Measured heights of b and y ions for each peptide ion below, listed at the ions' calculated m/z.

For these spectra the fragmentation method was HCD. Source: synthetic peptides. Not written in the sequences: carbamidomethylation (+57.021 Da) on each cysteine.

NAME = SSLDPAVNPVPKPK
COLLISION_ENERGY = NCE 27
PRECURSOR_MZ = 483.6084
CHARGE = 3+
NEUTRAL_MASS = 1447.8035
147.113; 1 "y1"
175.071; 24 "b2"
235.160; 1 "y4^2"
244.166; 25 "y2"
288.155; 3 "b3"
333.221; 7 "y6^2"
372.261; 2 "y3"
390.242; 5 "y7^2"
403.182; 18 "b4"
439.777; 2 "y8^2"
469.313; 63 "y4"
475.295; 2 "y9^2"
500.235; 2 "b5"
523.821; 100 "y10^2"
568.382; 3 "y5"
571.272; 17 "b6"
581.335; 27 "y11^2"
637.877; 19 "y12^2"
665.434; 43 "y6"
670.341; 12 "b7"
681.393; 4 "y13^2"
779.477; 28 "y7"
784.384; 15 "b8"
878.546; 9 "y8"
881.436; 1 "b9"
949.583; 3 "y9"
1046.636; 3 "y10"

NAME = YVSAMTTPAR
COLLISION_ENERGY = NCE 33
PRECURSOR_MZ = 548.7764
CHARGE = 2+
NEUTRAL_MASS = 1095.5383
175.119; 19 "y1"
263.139; 21 "b2"
343.209; 8 "y3"
350.171; 5 "b3"
421.208; 2 "b4"
444.257; 10 "y4"
545.304; 22 "y5"
676.345; 24 "y6"
747.382; 14 "y7"
834.414; 100 "y8"
851.397; 4 "b8"
933.482; 7 "y9"

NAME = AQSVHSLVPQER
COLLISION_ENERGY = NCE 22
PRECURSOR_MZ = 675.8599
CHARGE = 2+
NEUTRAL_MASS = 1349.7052
175.119; 14 "y1"
200.103; 10 "b2"
287.135; 9 "b3"
386.203; 8 "b4"
483.262; 34 "y8^2"
523.262; 31 "b5"
529.273; 100 "y4"
532.796; 8 "y9^2"
576.312; 36 "y10^2"
610.294; 13 "b6"
628.341; 25 "y5"
640.341; 5 "y11^2"
723.378; 18 "b7"
741.425; 22 "y6"
822.447; 70 "b8"
828.457; 45 "y7"
965.516; 50 "y8"
1064.585; 3 "y9"
1151.617; 11 "y10"
1176.601; 8 "b11"

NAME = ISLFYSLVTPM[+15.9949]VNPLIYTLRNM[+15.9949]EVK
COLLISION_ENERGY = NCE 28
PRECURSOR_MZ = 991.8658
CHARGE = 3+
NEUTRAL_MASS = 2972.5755
201.123; 11 "b2"
246.181; 6 "y2"
314.207; 10 "b3"
624.339; 8 "b5"
711.371; 8 "b6"
824.455; 10 "b7"
975.513; 100 "y16^2"
1006.535; 7 "y8"
1026.037; 93 "y17^2"
1075.571; 57 "y18^2"
1132.113; 22 "y19^2"
1175.629; 41 "y20^2"
1257.161; 13 "y21^2"
1492.819; 9 "y12"

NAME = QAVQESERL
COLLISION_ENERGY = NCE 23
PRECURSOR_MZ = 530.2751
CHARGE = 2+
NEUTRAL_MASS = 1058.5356
132.102; 4 "y1"
200.103; 38 "b2"
288.203; 12 "y2"
299.171; 42 "b3"
381.193; 44 "y6^2"
417.246; 16 "y3"
427.230; 5 "b4"
430.727; 35 "y7^2"
464.728; 18 "b8^2"
466.246; 1 "y8^2"
504.278; 73 "y4"
556.273; 4 "b5"
633.320; 100 "y5"
761.379; 98 "y6"
772.347; 1 "b7"
860.447; 71 "y7"
931.484; 11 "y8"

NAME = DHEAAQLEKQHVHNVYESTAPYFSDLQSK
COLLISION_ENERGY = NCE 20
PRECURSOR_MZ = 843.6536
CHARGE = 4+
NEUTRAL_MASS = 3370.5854
147.113; 2 "y1"
234.145; 4 "y2"
253.093; 5 "b2"
382.136; 3 "b3"
475.287; 2 "y4"
542.769; 100 "y9^2"
546.597; 2 "b14^3"
578.288; 14 "y10^2"
579.620; 7 "b15^3"
590.314; 5 "y5"
633.975; 3 "b16^3"
676.989; 14 "b17^3"
693.842; 4 "b12^2"
706.000; 9 "b18^3"
739.682; 12 "b19^3"
763.361; 27 "b20^3"
795.712; 3 "b21^3"
824.415; 24 "y7"
868.927; 5 "b15^2"
894.395; 2 "b8"
899.089; 2 "b23^3"
950.458; 5 "b16^2"
966.442; 2 "b25^3"
987.478; 13 "y8"
1014.980; 9 "b17^2"
1058.496; 3 "b18^2"
1084.531; 100 "y9"
1109.020; 5 "b19^2"
1144.538; 51 "b20^2"
1155.568; 7 "y10"
1256.616; 3 "y11"
1274.596; 2 "b22^2"

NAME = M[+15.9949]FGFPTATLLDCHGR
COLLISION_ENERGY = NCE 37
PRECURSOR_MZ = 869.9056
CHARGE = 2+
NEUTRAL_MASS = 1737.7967
175.119; 27 "y1"
295.111; 100 "b2"
352.133; 75 "b3"
369.199; 12 "y3"
529.230; 53 "y4"
757.341; 21 "y6"
971.473; 18 "y8"
1143.557; 12 "y10"
1240.610; 73 "y11"